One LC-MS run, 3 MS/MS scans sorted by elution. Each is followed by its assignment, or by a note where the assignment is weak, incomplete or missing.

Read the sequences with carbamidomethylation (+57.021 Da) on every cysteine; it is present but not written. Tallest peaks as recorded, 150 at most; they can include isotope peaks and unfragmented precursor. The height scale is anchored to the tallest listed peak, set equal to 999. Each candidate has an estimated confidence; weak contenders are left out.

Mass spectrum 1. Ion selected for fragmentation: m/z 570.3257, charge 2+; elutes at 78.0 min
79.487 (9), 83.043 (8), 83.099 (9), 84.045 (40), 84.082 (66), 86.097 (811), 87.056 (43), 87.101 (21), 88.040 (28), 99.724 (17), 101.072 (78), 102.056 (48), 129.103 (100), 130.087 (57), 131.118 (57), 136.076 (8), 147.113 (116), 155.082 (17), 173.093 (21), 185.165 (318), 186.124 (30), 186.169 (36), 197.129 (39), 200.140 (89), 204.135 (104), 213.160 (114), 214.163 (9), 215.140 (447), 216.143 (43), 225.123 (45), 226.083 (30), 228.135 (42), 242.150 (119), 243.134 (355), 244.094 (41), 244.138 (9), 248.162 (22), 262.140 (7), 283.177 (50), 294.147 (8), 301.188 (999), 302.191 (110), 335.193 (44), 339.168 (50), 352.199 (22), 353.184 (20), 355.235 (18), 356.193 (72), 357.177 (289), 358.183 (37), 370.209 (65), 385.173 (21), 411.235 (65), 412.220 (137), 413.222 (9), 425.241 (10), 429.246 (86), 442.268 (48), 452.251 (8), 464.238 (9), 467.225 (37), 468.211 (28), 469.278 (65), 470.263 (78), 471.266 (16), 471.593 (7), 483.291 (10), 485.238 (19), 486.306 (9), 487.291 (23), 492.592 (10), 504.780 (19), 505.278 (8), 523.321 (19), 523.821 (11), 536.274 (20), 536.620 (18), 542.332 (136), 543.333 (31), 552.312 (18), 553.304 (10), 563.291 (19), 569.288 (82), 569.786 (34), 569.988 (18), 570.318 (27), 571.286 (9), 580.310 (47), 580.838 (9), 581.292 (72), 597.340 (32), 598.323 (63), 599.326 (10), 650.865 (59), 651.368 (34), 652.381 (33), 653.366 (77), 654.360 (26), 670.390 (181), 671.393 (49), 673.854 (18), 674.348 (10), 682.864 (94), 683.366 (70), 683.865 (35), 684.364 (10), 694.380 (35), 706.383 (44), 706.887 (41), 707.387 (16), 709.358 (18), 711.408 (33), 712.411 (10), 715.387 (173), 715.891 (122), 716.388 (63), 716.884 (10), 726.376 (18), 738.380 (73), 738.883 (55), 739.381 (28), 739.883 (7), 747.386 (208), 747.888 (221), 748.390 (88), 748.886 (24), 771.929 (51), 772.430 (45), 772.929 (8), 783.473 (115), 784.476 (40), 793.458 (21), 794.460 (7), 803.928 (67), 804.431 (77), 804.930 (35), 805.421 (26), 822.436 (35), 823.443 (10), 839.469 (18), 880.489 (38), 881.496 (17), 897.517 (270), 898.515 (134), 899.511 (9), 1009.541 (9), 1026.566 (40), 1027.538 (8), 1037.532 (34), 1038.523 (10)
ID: LQ[Deamidated]NLQLQPGK - confident
Formula: C50H86N14O16
Mass error: +1.9 ppm
Protein match: Sterol carrier protein 2 (Scp2, P32020)
Peak assignments: 301.188 -> y(3), 86.097 -> Imm-L/I, 215.140 -> a(2), 243.134 -> b(2), 357.177 -> b(3), 897.517 -> y(8), 670.390 -> y(6), 412.220 -> y(4)-NH3, 542.332 -> y(5), 898.515 -> y(8) M+1, 242.150 -> internal LQ, 147.113 -> y(1), 783.473 -> y(7), 302.191 -> y(3) M+1, 204.135 -> y(2), 129.103 -> y(1)-H2O, 200.140 -> internal NL-CO, 429.246 -> y(4), 470.263 -> b(4), 101.072 -> Imm-Q, 653.366 -> y(6)-NH3, 581.292 -> b(5)-NH3, 356.193 -> internal NLQ, 84.082 -> Imm-K-NH3, 370.209 -> internal QLQ, 411.235 -> y(4)-H2O, 469.278 -> internal NLQL, 598.323 -> b(5), 130.087 -> y(1)-NH3, 283.177 -> y(3)-H2O, 339.168 -> b(3)-H2O, 671.393 -> y(6) M+1, 442.268 -> a(4), 580.310 -> b(5)-H2O, 225.123 -> b(2)-H2O, 87.056 -> Imm-N, 216.143 -> a(2) M+1, 228.135 -> internal NL, 244.094 -> internal Q[Deamidated]N, 784.476 -> y(7) M+1, 1026.566 -> y(9), 84.045 -> Imm-Q-NH3, 880.489 -> y(8)-NH3, 358.183 -> b(3) M+1, 822.436 -> b(7)-NH3, 694.380 -> b(6)-NH3, 711.408 -> b(6), 543.333 -> y(5) M+1, 186.124 -> y(2)-H2O, 87.101 -> Imm-L/I M+1, 485.238 -> internal Q[Deamidated]NLQ, 355.235 -> internal LQL, 839.469 -> b(7), 881.496 -> y(8)-NH3 M+1, 155.082 -> internal PG, 471.266 -> b(4) M+1, 483.291 -> internal LQLQ, 599.326 -> b(5) M+1, 712.411 -> b(6) M+1, 823.443 -> b(7)-NH3 M+1, 244.138 -> b(2) M+1, 1009.541 -> y(9)-NH3, 413.222 -> y(4)-NH3 M+1, 899.511 -> y(8) M+2, 452.251 -> b(4)-H2O

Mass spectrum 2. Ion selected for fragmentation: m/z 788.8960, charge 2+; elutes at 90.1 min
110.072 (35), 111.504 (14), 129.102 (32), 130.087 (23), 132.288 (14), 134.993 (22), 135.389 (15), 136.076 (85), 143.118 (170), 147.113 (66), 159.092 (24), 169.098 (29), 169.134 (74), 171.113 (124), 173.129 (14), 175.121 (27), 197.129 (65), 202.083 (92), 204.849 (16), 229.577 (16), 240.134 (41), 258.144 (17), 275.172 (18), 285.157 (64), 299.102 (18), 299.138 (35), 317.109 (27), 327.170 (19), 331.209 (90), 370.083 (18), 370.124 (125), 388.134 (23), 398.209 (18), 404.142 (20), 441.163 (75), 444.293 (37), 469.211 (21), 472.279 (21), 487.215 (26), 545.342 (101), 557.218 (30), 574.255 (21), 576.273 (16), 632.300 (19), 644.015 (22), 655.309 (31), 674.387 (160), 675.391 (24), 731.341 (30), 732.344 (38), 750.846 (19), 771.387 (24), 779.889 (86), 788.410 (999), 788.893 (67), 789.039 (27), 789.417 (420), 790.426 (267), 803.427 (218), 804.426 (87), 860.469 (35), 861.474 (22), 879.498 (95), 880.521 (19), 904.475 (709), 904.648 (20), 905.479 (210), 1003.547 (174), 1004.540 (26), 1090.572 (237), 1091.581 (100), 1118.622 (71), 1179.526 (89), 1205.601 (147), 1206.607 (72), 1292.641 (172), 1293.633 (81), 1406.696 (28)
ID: unassigned

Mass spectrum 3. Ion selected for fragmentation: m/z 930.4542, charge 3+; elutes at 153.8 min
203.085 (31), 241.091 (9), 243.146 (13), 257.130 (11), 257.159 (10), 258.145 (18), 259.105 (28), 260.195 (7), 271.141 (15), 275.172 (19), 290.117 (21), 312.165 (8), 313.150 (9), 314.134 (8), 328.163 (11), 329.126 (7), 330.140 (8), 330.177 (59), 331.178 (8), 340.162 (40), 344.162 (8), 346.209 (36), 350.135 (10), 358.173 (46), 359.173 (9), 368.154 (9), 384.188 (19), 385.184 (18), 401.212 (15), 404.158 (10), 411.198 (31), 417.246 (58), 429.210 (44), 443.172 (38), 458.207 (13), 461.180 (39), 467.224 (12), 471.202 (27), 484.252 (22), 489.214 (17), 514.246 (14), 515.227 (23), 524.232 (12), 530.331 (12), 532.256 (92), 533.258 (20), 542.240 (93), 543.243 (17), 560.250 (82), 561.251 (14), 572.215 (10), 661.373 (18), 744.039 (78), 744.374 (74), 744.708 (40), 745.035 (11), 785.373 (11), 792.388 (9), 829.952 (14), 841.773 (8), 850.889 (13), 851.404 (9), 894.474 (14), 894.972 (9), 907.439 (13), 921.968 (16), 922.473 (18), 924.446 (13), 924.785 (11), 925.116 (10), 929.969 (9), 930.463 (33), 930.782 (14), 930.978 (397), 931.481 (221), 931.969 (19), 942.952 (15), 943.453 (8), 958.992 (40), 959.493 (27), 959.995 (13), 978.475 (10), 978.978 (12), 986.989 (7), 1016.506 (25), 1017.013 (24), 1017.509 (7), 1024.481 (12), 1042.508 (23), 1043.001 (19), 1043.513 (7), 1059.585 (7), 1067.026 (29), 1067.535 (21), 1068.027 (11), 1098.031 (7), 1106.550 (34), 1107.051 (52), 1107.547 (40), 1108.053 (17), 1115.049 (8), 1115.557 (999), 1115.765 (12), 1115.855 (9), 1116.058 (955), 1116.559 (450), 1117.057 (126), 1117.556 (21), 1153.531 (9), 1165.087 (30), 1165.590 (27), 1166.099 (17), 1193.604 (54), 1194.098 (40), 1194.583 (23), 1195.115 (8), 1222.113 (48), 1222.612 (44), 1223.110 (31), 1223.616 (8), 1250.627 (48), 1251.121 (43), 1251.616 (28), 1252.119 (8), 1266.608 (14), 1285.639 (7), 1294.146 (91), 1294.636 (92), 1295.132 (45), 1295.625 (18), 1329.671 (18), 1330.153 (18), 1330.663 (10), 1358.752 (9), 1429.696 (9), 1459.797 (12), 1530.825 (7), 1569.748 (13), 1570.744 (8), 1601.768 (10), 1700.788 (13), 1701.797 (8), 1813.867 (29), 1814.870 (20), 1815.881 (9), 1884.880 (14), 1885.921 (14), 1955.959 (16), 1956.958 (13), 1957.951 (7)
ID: MASGGGVPTDEEQATGLEREIMIAAQK - confident
Formula: C115H193N33O43S2
Mass error: +1.3 ppm
Peak assignments: 1115.557 -> y(20)^2, 1116.058 -> y(20)^2 M+1, 1116.559 -> y(20)^2 M+2, 1117.057 -> y(20)^2 M+3, 542.240 -> b(7)-H2O, 1294.636 -> y(25)^2 M+1, 532.256 -> a(7), 1294.146 -> y(25)^2, 560.250 -> b(7), 417.246 -> y(4), 1193.604 -> y(22)^2, 1107.051 -> y(20)-NH3^2, 1222.113 -> y(23)^2, 1250.627 -> y(24)^2, 358.173 -> internal QATG, 1295.132 -> y(25)^2 M+2, 1222.612 -> y(23)^2 M+1, 1251.121 -> y(24)^2 M+1, 1107.547 -> y(20)-NH3^2 M+1, 1194.098 -> y(22)^2 M+1, 958.992 -> y(17)^2, 461.180 -> b(6), 443.172 -> b(6)-H2O, 346.209 -> y(3), 1106.550 -> y(20)-H2O^2, 1223.110 -> y(23)^2 M+2, 203.085 -> b(2), 1165.087 -> y(21)^2, 1067.026 -> y(19)^2, 259.105 -> internal SGGG, 1251.616 -> y(24)^2 M+2, 959.493 -> y(17)^2 M+1, 1165.590 -> y(21)^2 M+1, 1016.506 -> y(18)^2, 1017.013 -> y(18)^2 M+1, 290.117 -> b(3), 1067.535 -> y(19)^2 M+1, 533.258 -> a(7) M+1, 275.172 -> y(2), 661.373 -> y(6), 1295.625 -> y(25)^2 M+3, 258.145 -> y(2)-NH3, 543.243 -> b(7)-H2O M+1, 1108.053 -> y(20)-NH3^2 M+2, 1166.099 -> y(21)^2 M+2, 271.141 -> internal AAQ, 829.952 -> y(15)^2, 561.251 -> b(7) M+1, 894.474 -> y(16)^2, 959.995 -> y(17)^2 M+2, 924.446 -> precursor-H2O^3, 530.331 -> y(5), 1459.797 -> y(13), 1068.027 -> y(19)^2 M+2, 924.785 -> precursor-H2O^3 M+1, 925.116 -> precursor-H2O^3 M+2, 257.159 -> y(2)-H2O, 404.158 -> b(5), 1358.752 -> y(12), 894.972 -> y(16)^2 M+1, 359.173 -> internal QATG M+1, 1223.616 -> y(23)^2 M+3, 314.134 -> internal PTD, 1252.119 -> y(24)^2 M+3, 1017.509 -> y(18)^2 M+2, 1530.825 -> y(14), 329.126 -> b(4)-H2O

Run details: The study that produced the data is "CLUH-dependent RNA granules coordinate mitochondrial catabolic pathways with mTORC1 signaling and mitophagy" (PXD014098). In terms of species, the sample is from Mus musculus. Sample conditions: material: primary hepatocytes; genotype: liver-specific Cluh knockout. Proteolysis: trypsin. Spectra from Q Exactive, fragmentation method HCD.